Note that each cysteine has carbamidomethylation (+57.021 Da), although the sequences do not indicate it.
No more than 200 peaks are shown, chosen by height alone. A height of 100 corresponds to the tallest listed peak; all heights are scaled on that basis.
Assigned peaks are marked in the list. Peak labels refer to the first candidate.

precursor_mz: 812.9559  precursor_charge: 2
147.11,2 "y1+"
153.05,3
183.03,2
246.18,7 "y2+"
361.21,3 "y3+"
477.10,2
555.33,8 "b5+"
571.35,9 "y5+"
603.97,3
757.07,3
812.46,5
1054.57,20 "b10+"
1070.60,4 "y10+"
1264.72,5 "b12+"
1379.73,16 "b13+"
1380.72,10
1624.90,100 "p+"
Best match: GRILDNGTVQPLDVK (90%)
Monoisotopic mass: 1623.8944 Da | Matched intensity: 86% | Bond coverage: 5 of 14 | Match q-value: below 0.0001 | Taxon: Salmonella typhimurium | Residues the ladder does not order: G1-D5, N6-Q10, P11-L12

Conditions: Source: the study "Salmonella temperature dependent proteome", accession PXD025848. Species: Salmonella enterica subsp. enterica serovar Typhimurium str. 14028S. The study examines how Salmonella Typhimurium adapts its proteome to growth outside the host, combining nutrient-rich (LB) or minimal (PCN) medium with growth temperatures from 8 °C to 37 °C. Whole-cell lysates of wild-type cultures at late-log phase were analysed by label-free quantification, with three biological replicates per condition. Each lower temperature was compared with 37 °C in the same medium. Late-log cells lysed in 9.3 M urea; DTT reduction, iodoacetamide alkylation, LysC/trypsin digestion; nano-LC on PepMap C18 (50 cm, 180 min gradient) with Q Exactive Plus, data-dependent MS/MS, label-free quantification. Sample conditions: strain: 14028s (NCTC 12023); genotype: wild type; material: whole cell lysate; treatment: growth temperature 20 °C; medium: LB medium. Digestion enzyme: trypsin.